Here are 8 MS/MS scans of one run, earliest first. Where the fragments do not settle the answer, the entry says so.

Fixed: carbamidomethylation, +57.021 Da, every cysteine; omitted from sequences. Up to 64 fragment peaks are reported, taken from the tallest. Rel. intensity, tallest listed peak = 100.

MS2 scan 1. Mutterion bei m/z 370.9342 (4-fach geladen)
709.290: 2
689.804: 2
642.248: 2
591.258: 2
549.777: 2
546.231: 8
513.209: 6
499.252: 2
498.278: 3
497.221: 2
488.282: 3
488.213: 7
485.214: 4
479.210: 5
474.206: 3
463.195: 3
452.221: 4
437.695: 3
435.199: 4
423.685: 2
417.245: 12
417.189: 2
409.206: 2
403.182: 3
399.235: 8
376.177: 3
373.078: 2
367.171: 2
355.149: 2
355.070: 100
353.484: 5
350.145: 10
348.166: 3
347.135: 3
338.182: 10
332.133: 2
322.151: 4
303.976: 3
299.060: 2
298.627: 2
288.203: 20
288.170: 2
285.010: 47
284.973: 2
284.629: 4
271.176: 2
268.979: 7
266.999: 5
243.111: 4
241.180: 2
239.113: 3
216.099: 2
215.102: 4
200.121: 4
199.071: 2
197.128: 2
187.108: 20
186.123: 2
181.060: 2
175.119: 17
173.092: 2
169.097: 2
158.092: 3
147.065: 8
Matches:
  DVSQHHTSTAELR, 0.99
Mods: none; Backbone bonds with an ion: 6 of 12; From protein: Multidrug resistance-associated protein 1 (ABCC1, Q8HXQ5); Species: Bos taurus
Annotation:
709.290: 2 ?
689.804: 2 ?
642.248: 2 ?
591.258: 2 ?
549.777: 2 ?
546.231: 8 ?
513.209: 6 ?
499.252: 2 ?
498.278: 3 ?
497.221: 2 b9^2
488.282: 3 y4
488.213: 7 b9-H2O^2
485.214: 4 ?
479.210: 5 ?
474.206: 3 ?
463.195: 3 ?
452.221: 4 ?
437.695: 3 b8-H2O^2
435.199: 4 ?
423.685: 2 ?
417.245: 12 y3
417.189: 2 ?
409.206: 2 ?
403.182: 3 b7^2
399.235: 8 y3-H2O
376.177: 3 ?
373.078: 2 ?
367.171: 2 ?
355.149: 2 ?
355.070: 100 ?
353.484: 5 ?
350.145: 10 ?
348.166: 3 ?
347.135: 3 ?
338.182: 10 ?
332.133: 2 ?
322.151: 4 ?
303.976: 3 ?
299.060: 2 ?
298.627: 2 ?
288.203: 20 y2
288.170: 2 ?
285.010: 47 ?
284.973: 2 ?
284.629: 4 ?
271.176: 2 y2-NH3
268.979: 7 ?
266.999: 5 ?
243.111: 4 ?
241.180: 2 ?
239.113: 3 ?
216.099: 2 ?
215.102: 4 b2
200.121: 4 y3-H2O^2
199.071: 2 ?
197.128: 2 ?
187.108: 20 a2
186.123: 2 ?
181.060: 2 ?
175.119: 17 y1
173.092: 2 ?
169.097: 2 ?
158.092: 3 y1-NH3
147.065: 8 ?

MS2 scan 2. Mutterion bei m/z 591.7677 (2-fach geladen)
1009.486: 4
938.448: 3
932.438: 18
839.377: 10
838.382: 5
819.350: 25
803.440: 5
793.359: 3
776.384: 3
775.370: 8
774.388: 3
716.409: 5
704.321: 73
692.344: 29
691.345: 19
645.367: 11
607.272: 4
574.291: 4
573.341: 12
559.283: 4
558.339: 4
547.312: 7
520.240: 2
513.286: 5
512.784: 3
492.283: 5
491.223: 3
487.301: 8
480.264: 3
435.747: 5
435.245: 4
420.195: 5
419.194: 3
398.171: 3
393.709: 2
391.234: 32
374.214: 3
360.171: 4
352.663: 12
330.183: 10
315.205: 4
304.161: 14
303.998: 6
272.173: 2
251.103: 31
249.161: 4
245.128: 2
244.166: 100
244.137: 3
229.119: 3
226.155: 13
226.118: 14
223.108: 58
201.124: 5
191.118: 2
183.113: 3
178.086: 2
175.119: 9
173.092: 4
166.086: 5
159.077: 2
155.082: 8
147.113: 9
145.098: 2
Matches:
  SYIDPSTDER, 0.99
Mods: none; Backbone bonds with an ion: 8 of 9; From protein: Plectin (PLEC, A0A3Q1MRS3); Species: Bos taurus
Annotation:
1009.486: 4 ?
938.448: 3 ?
932.438: 18 y8
839.377: 10 ?
838.382: 5 ?
819.350: 25 y7
803.440: 5 ?
793.359: 3 ?
776.384: 3 ?
775.370: 8 ?
774.388: 3 ?
716.409: 5 ?
704.321: 73 y6
692.344: 29 ?
691.345: 19 ?
645.367: 11 ?
607.272: 4 y5
574.291: 4 ?
573.341: 12 ?
559.283: 4 ?
558.339: 4 ?
547.312: 7 ?
520.240: 2 y4
513.286: 5 ?
512.784: 3 ?
492.283: 5 ?
491.223: 3 ?
487.301: 8 ?
480.264: 3 ?
435.747: 5 ?
435.245: 4 ?
420.195: 5 ?
419.194: 3 y3
398.171: 3 ?
393.709: 2 ?
391.234: 32 ?
374.214: 3 ?
360.171: 4 ?
352.663: 12 y6^2
330.183: 10 ?
315.205: 4 ?
304.161: 14 y2
303.998: 6 ?
272.173: 2 ?
251.103: 31 b2
249.161: 4 ?
245.128: 2 ?
244.166: 100 ?
244.137: 3 ?
229.119: 3 ?
226.155: 13 ?
226.118: 14 ?
223.108: 58 a2
201.124: 5 ?
191.118: 2 ?
183.113: 3 ?
178.086: 2 ?
175.119: 9 y1
173.092: 4 ?
166.086: 5 ?
159.077: 2 ?
155.082: 8 ?
147.113: 9 ?
145.098: 2 ?

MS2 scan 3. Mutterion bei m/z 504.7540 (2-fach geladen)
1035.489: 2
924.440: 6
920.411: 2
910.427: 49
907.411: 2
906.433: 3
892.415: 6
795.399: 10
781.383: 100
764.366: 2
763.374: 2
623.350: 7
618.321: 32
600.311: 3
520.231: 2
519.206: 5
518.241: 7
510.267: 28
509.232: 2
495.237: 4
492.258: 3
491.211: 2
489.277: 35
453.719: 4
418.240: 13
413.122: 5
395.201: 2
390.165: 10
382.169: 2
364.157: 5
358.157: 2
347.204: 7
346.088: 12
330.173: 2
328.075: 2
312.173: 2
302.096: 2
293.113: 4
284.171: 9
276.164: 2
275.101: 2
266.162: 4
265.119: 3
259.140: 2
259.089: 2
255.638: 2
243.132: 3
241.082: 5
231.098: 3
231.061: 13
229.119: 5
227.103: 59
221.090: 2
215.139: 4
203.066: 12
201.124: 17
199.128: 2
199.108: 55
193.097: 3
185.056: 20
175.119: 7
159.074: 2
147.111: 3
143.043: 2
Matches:
  GYELVEGNK, 0.40
  MACRGRTR as its M+1 isotope, 0.10
Another sequence also explains some of the peaks.
Annotation (best match):
1035.489: 2 ?
924.440: 6 ?
920.411: 2 ?
910.427: 49 ?
907.411: 2 ?
906.433: 3 ?
892.415: 6 ?
795.399: 10 ?
781.383: 100 ?
764.366: 2 ?
763.374: 2 ?
623.350: 7 ?
618.321: 32 ?
600.311: 3 ?
520.231: 2 ?
519.206: 5 ?
518.241: 7 ?
510.267: 28 ?
509.232: 2 ?
495.237: 4 ?
492.258: 3 ?
491.211: 2 ?
489.277: 35 ?
453.719: 4 ?
418.240: 13 ?
413.122: 5 ?
395.201: 2 ?
390.165: 10 ?
382.169: 2 ?
364.157: 5 ?
358.157: 2 ?
347.204: 7 ?
346.088: 12 ?
330.173: 2 ?
328.075: 2 ?
312.173: 2 ?
302.096: 2 ?
293.113: 4 ?
284.171: 9 ?
276.164: 2 ?
275.101: 2 ?
266.162: 4 ?
265.119: 3 ?
259.140: 2 ?
259.089: 2 ?
255.638: 2 ?
243.132: 3 ?
241.082: 5 ?
231.098: 3 ?
231.061: 13 ?
229.119: 5 ?
227.103: 59 ?
221.090: 2 b2
215.139: 4 ?
203.066: 12 ?
201.124: 17 ?
199.128: 2 ?
199.108: 55 ?
193.097: 3 a2
185.056: 20 ?
175.119: 7 ?
159.074: 2 ?
147.111: 3 y1
143.043: 2 ?
Likely interfering peptide: DDDIEEGDLPEHK/3 at m/z 504.56, with b2 231.061, y2 284.171, b3 346.088, y4 510.267, y5 623.350, y7 795.399, y8 924.440

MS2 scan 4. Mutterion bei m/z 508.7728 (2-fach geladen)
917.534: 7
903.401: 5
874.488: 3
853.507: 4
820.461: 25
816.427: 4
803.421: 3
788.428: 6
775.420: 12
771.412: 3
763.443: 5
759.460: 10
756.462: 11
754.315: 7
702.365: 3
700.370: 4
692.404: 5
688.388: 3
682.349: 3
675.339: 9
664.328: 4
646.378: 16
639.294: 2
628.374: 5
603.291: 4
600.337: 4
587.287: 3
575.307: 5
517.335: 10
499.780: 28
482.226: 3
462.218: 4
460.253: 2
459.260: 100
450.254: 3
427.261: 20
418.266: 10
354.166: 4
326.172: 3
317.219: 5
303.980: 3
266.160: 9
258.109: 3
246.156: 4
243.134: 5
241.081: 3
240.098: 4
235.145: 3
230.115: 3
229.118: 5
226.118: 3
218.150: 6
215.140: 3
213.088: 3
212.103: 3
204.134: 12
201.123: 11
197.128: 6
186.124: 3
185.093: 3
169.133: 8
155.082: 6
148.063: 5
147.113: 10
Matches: unidentified
Seems to contain ions of: AAVSLLGEEK/2 at m/z 508.78, with y1 147.113, y4 462.218, y5 575.307, y6 688.388, y7 775.420, y8 874.488

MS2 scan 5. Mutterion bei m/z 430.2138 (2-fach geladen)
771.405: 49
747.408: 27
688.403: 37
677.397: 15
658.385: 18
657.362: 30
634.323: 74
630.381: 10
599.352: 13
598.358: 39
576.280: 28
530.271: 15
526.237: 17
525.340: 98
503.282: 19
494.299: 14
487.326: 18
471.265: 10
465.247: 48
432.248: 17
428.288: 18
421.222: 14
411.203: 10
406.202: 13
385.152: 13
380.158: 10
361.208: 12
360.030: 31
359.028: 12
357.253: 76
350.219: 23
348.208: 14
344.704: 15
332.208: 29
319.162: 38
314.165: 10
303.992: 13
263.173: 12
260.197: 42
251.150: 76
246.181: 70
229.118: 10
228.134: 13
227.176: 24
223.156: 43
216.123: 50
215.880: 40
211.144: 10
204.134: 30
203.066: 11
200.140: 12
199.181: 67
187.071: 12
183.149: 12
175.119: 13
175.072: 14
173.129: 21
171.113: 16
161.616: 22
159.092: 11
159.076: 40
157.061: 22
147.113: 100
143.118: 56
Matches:
  SDYSFLK, 0.90
Mods: none; Backbone bonds with an ion: 4 of 6
Annotation:
771.405: 49 ?
747.408: 27 ?
688.403: 37 ?
677.397: 15 ?
658.385: 18 ?
657.362: 30 y5
634.323: 74 ?
630.381: 10 ?
599.352: 13 ?
598.358: 39 ?
576.280: 28 ?
530.271: 15 ?
526.237: 17 ?
525.340: 98 ?
503.282: 19 ?
494.299: 14 y4
487.326: 18 ?
471.265: 10 ?
465.247: 48 ?
432.248: 17 ?
428.288: 18 ?
421.222: 14 ?
411.203: 10 ?
406.202: 13 ?
385.152: 13 ?
380.158: 10 ?
361.208: 12 ?
360.030: 31 ?
359.028: 12 ?
357.253: 76 ?
350.219: 23 ?
348.208: 14 ?
344.704: 15 ?
332.208: 29 ?
319.162: 38 ?
314.165: 10 ?
303.992: 13 ?
263.173: 12 ?
260.197: 42 y2
251.150: 76 ?
246.181: 70 ?
229.118: 10 ?
228.134: 13 ?
227.176: 24 ?
223.156: 43 ?
216.123: 50 ?
215.880: 40 ?
211.144: 10 ?
204.134: 30 ?
203.066: 11 b2
200.140: 12 ?
199.181: 67 ?
187.071: 12 ?
183.149: 12 ?
175.119: 13 ?
175.072: 14 a2
173.129: 21 ?
171.113: 16 ?
161.616: 22 ?
159.092: 11 ?
159.076: 40 ?
157.061: 22 ?
147.113: 100 y1
143.118: 56 ?
Likely interfering peptide: GLYPAPLK/2 at m/z 429.76, with b2 171.113, y3 357.253, y4 428.288, y5 525.340, y6 688.403

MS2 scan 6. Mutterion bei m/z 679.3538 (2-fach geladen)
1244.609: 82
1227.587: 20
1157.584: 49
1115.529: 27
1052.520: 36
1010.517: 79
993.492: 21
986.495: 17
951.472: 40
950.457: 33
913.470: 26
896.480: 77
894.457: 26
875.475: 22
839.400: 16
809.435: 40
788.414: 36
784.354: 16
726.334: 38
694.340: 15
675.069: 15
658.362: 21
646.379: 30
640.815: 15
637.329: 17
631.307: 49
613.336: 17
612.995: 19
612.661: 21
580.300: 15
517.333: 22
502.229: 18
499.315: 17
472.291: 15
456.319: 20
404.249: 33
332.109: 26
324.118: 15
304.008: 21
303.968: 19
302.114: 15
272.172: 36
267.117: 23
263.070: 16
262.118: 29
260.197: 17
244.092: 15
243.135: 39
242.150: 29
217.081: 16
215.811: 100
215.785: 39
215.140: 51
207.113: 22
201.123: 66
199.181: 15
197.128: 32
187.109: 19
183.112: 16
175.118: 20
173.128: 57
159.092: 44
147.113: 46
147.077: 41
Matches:
  ISFNSYELGSLK, 0.99
Mods: none; Backbone bonds with an ion: 10 of 11; From protein: Protein kinase C delta type (PRKCD, A0A3Q1MRR6); Species: Bos taurus
Annotation:
1244.609: 82 y11
1227.587: 20 y11-NH3
1157.584: 49 y10
1115.529: 27 ?
1052.520: 36 ?
1010.517: 79 y9
993.492: 21 y9-NH3
986.495: 17 ?
951.472: 40 ?
950.457: 33 ?
913.470: 26 ?
896.480: 77 y8
894.457: 26 ?
875.475: 22 ?
839.400: 16 ?
809.435: 40 y7
788.414: 36 ?
784.354: 16 ?
726.334: 38 ?
694.340: 15 ?
675.069: 15 ?
658.362: 21 ?
646.379: 30 y6
640.815: 15 ?
637.329: 17 ?
631.307: 49 ?
613.336: 17 ?
612.995: 19 ?
612.661: 21 ?
580.300: 15 ?
517.333: 22 y5
502.229: 18 ?
499.315: 17 ?
472.291: 15 ?
456.319: 20 ?
404.249: 33 y4
332.109: 26 ?
324.118: 15 ?
304.008: 21 ?
303.968: 19 ?
302.114: 15 ?
272.172: 36 ?
267.117: 23 ?
263.070: 16 ?
262.118: 29 ?
260.197: 17 y2
244.092: 15 ?
243.135: 39 ?
242.150: 29 ?
217.081: 16 ?
215.811: 100 ?
215.785: 39 ?
215.140: 51 ?
207.113: 22 ?
201.123: 66 b2
199.181: 15 ?
197.128: 32 ?
187.109: 19 ?
183.112: 16 b2-H2O
175.118: 20 ?
173.128: 57 a2
159.092: 44 ?
147.113: 46 y1
147.077: 41 ?

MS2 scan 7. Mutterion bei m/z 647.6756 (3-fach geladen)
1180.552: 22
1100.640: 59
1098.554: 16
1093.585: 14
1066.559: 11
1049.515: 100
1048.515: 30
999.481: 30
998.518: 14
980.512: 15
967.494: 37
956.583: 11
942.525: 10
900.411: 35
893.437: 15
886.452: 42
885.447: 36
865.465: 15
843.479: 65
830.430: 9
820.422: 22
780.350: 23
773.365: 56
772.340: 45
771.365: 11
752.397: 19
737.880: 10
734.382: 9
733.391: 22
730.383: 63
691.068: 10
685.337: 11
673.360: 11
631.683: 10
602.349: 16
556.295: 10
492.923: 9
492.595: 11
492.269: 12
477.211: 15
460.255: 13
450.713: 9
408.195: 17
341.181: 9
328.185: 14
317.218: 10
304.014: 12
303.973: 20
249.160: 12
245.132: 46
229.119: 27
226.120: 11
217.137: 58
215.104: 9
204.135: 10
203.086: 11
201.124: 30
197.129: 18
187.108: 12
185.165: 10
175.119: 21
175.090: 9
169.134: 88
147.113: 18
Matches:
  LPDM(ox)LNAEVVLGNVQNAK, 0.90
Mods: oxidation on M4; Backbone bonds with an ion: 8 of 17; From protein: U5 small nuclear ribonucleoprotein 200 kDa helicase (SNRNP200, E1BH78); Species: Bos taurus
Annotation:
1180.552: 22 ?
1100.640: 59 ?
1098.554: 16 b10
1093.585: 14 ?
1066.559: 11 ?
1049.515: 100 ?
1048.515: 30 ?
999.481: 30 b9
998.518: 14 ?
980.512: 15 ?
967.494: 37 ?
956.583: 11 ?
942.525: 10 y9
900.411: 35 b8
893.437: 15 ?
886.452: 42 ?
885.447: 36 ?
865.465: 15 ?
843.479: 65 y8
830.430: 9 ?
820.422: 22 ?
780.350: 23 ?
773.365: 56 ?
772.340: 45 ?
771.365: 11 b7
752.397: 19 ?
737.880: 10 ?
734.382: 9 ?
733.391: 22 ?
730.383: 63 y7
691.068: 10 ?
685.337: 11 ?
673.360: 11 y6
631.683: 10 ?
602.349: 16 ?
556.295: 10 ?
492.923: 9 ?
492.595: 11 ?
492.269: 12 ?
477.211: 15 ?
460.255: 13 y4
450.713: 9 ?
408.195: 17 ?
341.181: 9 ?
328.185: 14 int(EVV)
317.218: 10 ?
304.014: 12 ?
303.973: 20 ?
249.160: 12 ?
245.132: 46 ?
229.119: 27 ?
226.120: 11 ?
217.137: 58 ?
215.104: 9 ?
204.135: 10 ?
203.086: 11 ?
201.124: 30 y2-NH3
197.129: 18 ?
187.108: 12 ?
185.165: 10 ?
175.119: 21 ?
175.090: 9 ?
169.134: 88 ?
147.113: 18 y1

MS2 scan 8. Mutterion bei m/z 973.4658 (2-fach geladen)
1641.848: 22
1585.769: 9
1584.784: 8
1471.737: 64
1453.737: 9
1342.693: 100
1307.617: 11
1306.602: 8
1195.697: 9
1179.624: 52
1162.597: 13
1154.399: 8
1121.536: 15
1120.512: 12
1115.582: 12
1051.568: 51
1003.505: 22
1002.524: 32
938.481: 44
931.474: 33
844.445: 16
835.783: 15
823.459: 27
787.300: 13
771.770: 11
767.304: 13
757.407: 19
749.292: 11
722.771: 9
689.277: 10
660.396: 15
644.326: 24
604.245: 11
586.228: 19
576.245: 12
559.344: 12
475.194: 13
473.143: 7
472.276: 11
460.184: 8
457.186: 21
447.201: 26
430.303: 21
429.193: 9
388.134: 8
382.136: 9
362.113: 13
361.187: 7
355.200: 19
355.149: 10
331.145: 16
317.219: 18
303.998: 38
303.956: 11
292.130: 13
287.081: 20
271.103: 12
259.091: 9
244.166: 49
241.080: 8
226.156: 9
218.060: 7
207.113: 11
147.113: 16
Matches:
  GSCGLEYQLDYTELGLK, 0.99
Mods: only the fixed ones; Backbone bonds with an ion: 13 of 16; From protein: Store-operated calcium entry-associated regulatory factor (SARAF, Q08E24); Species: Bos taurus
Annotation:
1641.848: 22 y14
1585.769: 9 ?
1584.784: 8 ?
1471.737: 64 y12
1453.737: 9 y12-H2O
1342.693: 100 y11
1307.617: 11 ?
1306.602: 8 ?
1195.697: 9 ?
1179.624: 52 y10
1162.597: 13 y10-NH3
1154.399: 8 ?
1121.536: 15 ?
1120.512: 12 ?
1115.582: 12 ?
1051.568: 51 y9
1003.505: 22 ?
1002.524: 32 ?
938.481: 44 y8
931.474: 33 ?
844.445: 16 ?
835.783: 15 ?
823.459: 27 y7
787.300: 13 ?
771.770: 11 ?
767.304: 13 b7
757.407: 19 ?
749.292: 11 b7-H2O
722.771: 9 ?
689.277: 10 ?
660.396: 15 y6
644.326: 24 ?
604.245: 11 b6
586.228: 19 b6-H2O
576.245: 12 a6
559.344: 12 y5
475.194: 13 b5
473.143: 7 ?
472.276: 11 ?
460.184: 8 int(CGLE)
457.186: 21 b5-H2O
447.201: 26 a5
430.303: 21 y4
429.193: 9 ?
388.134: 8 ?
382.136: 9 ?
362.113: 13 b4
361.187: 7 ?
355.200: 19 ?
355.149: 10 ?
331.145: 16 int(CGL)
317.219: 18 y3
303.998: 38 ?
303.956: 11 ?
292.130: 13 int(YQ)
287.081: 20 b3-H2O
271.103: 12 ?
259.091: 9 ?
244.166: 49 ?
241.080: 8 ?
226.156: 9 ?
218.060: 7 int(CG)
207.113: 11 ?
147.113: 16 y1

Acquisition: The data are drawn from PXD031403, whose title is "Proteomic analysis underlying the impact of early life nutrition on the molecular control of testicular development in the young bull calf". The sample comes from Bos taurus. Recorded for this sample: material: testes parenchyma. Digested with trypsin. Instrument: Q Exactive (fragmentation by HCD).